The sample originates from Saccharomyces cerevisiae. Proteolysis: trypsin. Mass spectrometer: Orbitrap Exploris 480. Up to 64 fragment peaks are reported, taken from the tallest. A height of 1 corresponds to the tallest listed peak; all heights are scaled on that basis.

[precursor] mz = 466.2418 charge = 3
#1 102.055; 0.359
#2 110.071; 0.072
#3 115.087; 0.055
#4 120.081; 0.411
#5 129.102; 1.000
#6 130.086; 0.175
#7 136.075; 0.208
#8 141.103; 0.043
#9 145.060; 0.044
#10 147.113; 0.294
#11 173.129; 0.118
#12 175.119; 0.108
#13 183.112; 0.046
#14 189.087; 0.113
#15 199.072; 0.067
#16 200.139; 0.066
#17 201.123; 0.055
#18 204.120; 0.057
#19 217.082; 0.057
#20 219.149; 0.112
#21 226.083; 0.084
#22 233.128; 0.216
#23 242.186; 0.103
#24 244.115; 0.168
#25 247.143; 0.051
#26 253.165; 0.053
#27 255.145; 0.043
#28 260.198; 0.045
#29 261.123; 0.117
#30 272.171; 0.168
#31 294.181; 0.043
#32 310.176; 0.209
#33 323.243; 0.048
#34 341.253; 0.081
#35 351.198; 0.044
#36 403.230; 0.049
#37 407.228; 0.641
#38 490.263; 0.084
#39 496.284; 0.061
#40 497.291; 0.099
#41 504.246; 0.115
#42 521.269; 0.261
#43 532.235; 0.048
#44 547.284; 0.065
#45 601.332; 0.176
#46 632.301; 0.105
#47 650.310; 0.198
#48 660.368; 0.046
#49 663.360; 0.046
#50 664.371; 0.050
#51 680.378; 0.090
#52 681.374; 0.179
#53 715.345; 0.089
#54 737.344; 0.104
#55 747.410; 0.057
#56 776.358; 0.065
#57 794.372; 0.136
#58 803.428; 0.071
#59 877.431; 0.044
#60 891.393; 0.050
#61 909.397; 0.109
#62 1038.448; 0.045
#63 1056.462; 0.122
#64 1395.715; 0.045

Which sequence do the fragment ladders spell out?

The precursor at m/z 466.2418 with charge 3+ has a neutral mass of 1395.704 Da.

Take water plus a proton (19.018) as the start and read the y series from the C-terminus:
y1 147.113: +128.095 = K
y2 310.176: +163.063 = Y
y3 407.228: +97.052 = P
y4 521.269: +114.041 = N
y5 650.310: +129.041 = E
y6 737.344: +87.034 = S
y7 794.372: +57.028 = G
y8 909.397: +115.025 = D
y9 1056.462: +147.065 = F
From the final y ion to the whole peptide (MH+): 340.25 = residues not identified by this step

The b series is read from the N-terminus and starts from a proton (1.007):
b2 242.186: +241.179 = a gap, perhaps K + L/I
b3 341.253: +99.067 = V
b 660.368: +319.115 = residues not identified by this step
b 747.410: +87.042 = S

Reading, N- to C-terminus: <241.179>VFDGSENPYK (unresolved stretches are given as masses).

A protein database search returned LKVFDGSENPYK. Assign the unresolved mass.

- LK: calculated 241.179, observed 241.179
Calculated mass 1395.703 Da; observed 1395.704 Da.

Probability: 0.99
Assignments: 129.10 -> y1-H2O; 407.23 -> y3; 120.08 -> F immonium; 102.06 -> E immonium; 147.11 -> y1; 521.27 -> y4; 233.13 -> internal PY-CO; 310.18 -> y2; 136.08 -> Y immonium; 650.31 -> y5; 130.09 -> y1-NH3; 794.37 -> y7; 1056.46 -> y9; 261.12 -> internal PY; 504.25 -> y4-NH3; 189.09 -> internal SE-CO; 219.15 -> internal VF-CO; 909.40 -> y8; 632.30 -> y5-H2O; 737.34 -> y6; 242.19 -> b2; 490.26 -> internal KVFD; 341.25 -> b3; 199.07 -> internal SE-H2O; 776.36 -> y7-H2O; 204.12 -> y3++; 217.08 -> internal SE; 747.41 -> b7; 247.14 -> internal VF; 891.39 -> y8-H2O; 323.24 -> b3-H2O; 660.37 -> b6; 1038.45 -> y9-H2O; 145.06 -> internal GS